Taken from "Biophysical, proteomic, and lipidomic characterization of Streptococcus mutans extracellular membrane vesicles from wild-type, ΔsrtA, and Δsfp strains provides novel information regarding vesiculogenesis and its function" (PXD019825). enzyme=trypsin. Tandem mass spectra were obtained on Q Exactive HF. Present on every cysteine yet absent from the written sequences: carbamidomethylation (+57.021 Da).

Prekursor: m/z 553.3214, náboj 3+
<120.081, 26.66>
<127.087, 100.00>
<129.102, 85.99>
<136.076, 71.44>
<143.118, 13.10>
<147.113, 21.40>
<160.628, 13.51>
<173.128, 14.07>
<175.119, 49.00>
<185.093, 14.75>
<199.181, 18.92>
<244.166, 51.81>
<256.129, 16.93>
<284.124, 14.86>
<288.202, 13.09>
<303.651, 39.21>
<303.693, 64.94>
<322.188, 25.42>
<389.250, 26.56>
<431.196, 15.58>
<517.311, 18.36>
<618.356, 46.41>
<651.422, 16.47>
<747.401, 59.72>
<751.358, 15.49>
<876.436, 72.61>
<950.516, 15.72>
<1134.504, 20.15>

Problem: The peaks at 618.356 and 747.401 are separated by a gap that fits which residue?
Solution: The residue matching the gap of 129.045 is glutamate (E), residue mass 129.043.

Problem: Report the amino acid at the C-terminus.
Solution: Arginine (R).

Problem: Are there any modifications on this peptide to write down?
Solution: No modification to report.

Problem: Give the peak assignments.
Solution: y1 175.12, y2 288.20, y3 389.25, y4 517.31, y5 618.36, b7-H2O 651.42, y6 747.40, y7 876.44

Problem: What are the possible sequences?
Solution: KIGALVSIEETQTLR - 0.99